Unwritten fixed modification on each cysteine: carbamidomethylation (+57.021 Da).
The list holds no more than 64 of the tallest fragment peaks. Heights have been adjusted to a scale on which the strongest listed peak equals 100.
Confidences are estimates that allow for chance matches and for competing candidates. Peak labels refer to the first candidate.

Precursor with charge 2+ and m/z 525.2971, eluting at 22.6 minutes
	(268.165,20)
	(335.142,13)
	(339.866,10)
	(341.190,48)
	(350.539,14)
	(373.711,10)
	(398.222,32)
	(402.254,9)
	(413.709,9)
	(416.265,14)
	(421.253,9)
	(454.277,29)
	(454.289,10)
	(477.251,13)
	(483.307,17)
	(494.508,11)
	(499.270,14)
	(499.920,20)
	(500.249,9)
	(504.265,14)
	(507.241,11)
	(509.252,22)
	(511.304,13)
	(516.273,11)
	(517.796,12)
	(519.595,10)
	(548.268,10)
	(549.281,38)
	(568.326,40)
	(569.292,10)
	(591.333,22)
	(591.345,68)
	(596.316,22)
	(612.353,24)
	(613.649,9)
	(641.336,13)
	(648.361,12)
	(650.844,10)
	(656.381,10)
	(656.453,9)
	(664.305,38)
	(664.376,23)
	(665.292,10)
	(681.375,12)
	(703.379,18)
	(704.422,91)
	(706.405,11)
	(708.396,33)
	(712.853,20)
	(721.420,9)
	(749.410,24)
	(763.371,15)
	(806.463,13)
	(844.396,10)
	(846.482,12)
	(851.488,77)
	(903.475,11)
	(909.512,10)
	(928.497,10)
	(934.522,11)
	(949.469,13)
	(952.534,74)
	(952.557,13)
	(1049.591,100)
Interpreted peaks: y3 +HGK 341.190 | y4 +L 454.277 | y5 +H 591.333 | y6 +L 704.422 | y7 +F 851.488 | y8 +T 952.534 | b5 596.316 | b8 +LHG 903.475 | y8-H2O 934.522 | a5 568.326 | parent 1049.591 | int(FLHL) 511.304
Peptide: PTFLHLHGK (almost certain, 99%)
Modified residues: none
Explained intensity: 40%
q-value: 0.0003
Protein match: FACT complex subunit SSRP1 (Ssrp1, Q08943)
Species: Mus musculus

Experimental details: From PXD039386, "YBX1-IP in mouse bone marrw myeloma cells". Taxonomy: Mus musculus. Sample details: material: bone marrow myeloma cells; treatment: immunoprecipitation with anti-YBX1 antibody; extract: YBX1 immunoprecipitate, in-gel trypsin digest. Digested with trypsin. Which instrument and fragmentation? Q Exactive HF and CID.